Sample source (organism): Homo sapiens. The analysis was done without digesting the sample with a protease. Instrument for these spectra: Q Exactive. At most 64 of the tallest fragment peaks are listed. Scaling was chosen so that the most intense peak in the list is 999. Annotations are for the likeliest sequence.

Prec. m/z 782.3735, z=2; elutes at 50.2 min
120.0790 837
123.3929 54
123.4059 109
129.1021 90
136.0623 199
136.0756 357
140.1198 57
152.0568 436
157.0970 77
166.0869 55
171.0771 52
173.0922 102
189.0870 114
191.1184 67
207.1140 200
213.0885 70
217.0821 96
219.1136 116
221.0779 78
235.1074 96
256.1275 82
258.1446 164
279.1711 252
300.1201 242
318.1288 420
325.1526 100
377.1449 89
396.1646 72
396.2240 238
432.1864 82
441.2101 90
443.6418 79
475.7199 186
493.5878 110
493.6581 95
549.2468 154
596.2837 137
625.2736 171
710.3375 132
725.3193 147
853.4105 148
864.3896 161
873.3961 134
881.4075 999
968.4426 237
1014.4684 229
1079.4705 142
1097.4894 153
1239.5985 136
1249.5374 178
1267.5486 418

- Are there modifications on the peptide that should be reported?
  Modifications to report: none.

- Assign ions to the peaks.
  279.17 y2
396.16 b4
596.28 b6
725.32 b7
881.41 b9
441.21 b9(2+)
968.44 b10
1097.49 b11
549.25 b11(2+)
864.39 b9-NH3
475.72 b10-H2O(2+)
1079.47 b11-H2O
1267.55 b13-H2O
129.10 int(GV-CO)
157.10 int(GV)
171.08 int(TS-H2O)
189.09 int(TS)
207.11 int(SF-CO)
217.08 int(SE)
235.11 int(SF)
300.12 int(SET-H2O)
318.13 int(SET)
120.08 Imm-F

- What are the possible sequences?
  1. NGHSVTEGVSETSFL | almost certain

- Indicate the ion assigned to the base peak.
  The annotation at m/z 881.4075 is b9, which stands for the first 9 residues (NGHSVTEGV), charge 1+.

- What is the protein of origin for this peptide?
  HLA class II histocompatibility antigen, DQ alpha 1 chain (HLA-DQA1, P01909), residues 149 to 163; number of other genes with the same peptide: 1.